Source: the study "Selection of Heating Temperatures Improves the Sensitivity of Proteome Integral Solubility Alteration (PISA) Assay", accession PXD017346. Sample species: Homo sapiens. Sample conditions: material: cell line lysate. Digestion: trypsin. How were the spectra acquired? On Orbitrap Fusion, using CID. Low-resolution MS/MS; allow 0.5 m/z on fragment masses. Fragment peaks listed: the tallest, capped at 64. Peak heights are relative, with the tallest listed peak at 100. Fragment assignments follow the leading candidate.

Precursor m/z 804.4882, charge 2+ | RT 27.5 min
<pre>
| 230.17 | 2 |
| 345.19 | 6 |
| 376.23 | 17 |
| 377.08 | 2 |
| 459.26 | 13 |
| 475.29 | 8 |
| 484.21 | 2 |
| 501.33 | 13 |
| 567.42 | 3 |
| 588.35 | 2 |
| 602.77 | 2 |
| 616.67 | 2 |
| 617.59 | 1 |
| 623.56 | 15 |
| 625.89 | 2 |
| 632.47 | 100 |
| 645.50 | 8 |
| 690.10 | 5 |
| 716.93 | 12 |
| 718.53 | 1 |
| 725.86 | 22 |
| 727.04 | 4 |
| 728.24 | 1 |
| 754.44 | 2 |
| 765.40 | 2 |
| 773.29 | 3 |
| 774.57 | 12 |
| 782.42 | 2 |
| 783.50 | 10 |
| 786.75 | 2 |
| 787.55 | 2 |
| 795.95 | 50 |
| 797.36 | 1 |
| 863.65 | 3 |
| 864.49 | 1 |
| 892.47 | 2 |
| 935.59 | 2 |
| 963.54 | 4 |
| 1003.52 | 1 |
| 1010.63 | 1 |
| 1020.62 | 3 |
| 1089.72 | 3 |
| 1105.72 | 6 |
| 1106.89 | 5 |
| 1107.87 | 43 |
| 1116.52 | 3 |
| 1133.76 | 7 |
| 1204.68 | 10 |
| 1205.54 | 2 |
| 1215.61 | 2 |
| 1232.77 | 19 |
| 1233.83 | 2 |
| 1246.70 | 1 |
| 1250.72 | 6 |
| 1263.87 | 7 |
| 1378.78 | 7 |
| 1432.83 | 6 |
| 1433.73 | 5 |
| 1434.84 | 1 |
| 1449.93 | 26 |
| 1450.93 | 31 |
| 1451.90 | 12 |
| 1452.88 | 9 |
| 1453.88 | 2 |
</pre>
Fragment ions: 376.23: y1, 475.29: y2, 588.35: y3, 645.50: y4, 863.65: y6, 1107.87: y8, 1263.87: y9, 632.47: y9²⁺, 345.19: b1, 501.33: b2, 892.47: b5, 963.54: b6, 1020.62: b7, 1133.76: b8, 567.42: b8²⁺, 1232.77: b9, 1089.72: y8-H2O, 484.21: b2-NH3, 1116.52: b8-NH3, 935.59: a6, 1105.72: a8, 1204.68: a9, 795.95: p-H2O²⁺, 377.08: y1 iso1, 864.49: y6 iso1, 1233.83: b9 iso1
First choice: (tmt)-DRPFFAGLVK(tmt)
Match confidence: 0.99
Modifications: a TMT 6/10/11-plex tag on the N-terminus and a TMT 6/10/11-plex tag on K10 | Chemical formula: C71[13C]8H124N16[15N]2O17 | Share of listed intensity explained: 58% | Bond coverage: 8 of 9 | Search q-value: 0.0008 | Neutral mass: 1606.962 Da